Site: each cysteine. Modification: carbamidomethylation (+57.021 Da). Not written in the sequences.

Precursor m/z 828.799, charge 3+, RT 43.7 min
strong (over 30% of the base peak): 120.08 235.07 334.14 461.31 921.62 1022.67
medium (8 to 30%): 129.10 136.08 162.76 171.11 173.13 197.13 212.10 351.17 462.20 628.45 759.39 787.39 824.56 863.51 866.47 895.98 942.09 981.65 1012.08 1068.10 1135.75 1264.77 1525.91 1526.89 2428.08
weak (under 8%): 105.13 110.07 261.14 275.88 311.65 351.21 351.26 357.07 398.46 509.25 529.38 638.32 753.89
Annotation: {"y4": 529.38, "y5": 628.45, "y7": 824.56, "y8": 921.62, "y8(2+)": 461.31, "y9": 1022.67, "y10": 1135.75, "y14": 1525.91, "y16(2+)": 863.51, "y19(2+)": 1012.08, "b2": 235.07, "b3": 334.14, "b4": 462.20, "y1-18": 129.10, "int(LG)": 171.11, "int(PV)": 197.13, "immonium F": 120.08}
Candidates:
1. M(ox)SVQPTVSLGGFEITPPVVLRLK [high]
PTMs: oxidation on M1
Formula: C113H190N28O32S
Calculated monoisotopic mass: 2483.3822 Da
Explained intensity: 65%
Source protein: Nucleophosmin (NPM1, P06748)
Position in protein: 81-103
Protein's organism: Homo sapiens

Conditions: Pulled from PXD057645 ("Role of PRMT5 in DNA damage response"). The sample was sourced from Homo sapiens. Proteolytic enzyme: trypsin. Fragmentation was carried out by HCD, with Orbitrap Exploris 240 as the instrument.